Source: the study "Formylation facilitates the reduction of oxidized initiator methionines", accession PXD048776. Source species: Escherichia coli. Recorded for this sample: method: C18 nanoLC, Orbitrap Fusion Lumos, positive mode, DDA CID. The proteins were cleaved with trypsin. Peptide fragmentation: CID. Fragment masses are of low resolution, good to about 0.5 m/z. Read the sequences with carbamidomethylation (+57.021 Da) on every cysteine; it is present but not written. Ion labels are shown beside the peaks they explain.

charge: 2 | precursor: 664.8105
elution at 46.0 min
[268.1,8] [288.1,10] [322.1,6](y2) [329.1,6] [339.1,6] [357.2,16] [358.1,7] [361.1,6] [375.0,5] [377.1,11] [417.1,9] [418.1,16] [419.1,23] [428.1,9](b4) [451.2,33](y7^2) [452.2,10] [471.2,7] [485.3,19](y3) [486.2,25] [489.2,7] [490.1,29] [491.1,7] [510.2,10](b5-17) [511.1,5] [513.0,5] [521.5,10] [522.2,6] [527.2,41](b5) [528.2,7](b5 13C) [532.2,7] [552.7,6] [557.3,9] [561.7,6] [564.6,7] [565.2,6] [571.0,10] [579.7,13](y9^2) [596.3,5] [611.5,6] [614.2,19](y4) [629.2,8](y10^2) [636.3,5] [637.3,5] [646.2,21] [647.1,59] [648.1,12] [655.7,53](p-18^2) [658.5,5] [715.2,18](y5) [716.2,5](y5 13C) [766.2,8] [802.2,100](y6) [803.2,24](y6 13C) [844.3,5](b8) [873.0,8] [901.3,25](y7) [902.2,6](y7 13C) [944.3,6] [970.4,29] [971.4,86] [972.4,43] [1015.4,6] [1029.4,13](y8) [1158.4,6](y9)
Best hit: AVEQVSTEM(diox)FR
Est. probability: 90%
Mods: dioxidation on M9 | Molecular formula: C55H89N15O21S | Theoretical neutral mass: 1327.6078 Da | Mass error: -1.0 ppm | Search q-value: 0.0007 | Protein: Aconitate hydratase A (acnA, P25516) | Position in protein: 597-607 | Precursor neutral mass: 1327.606 Da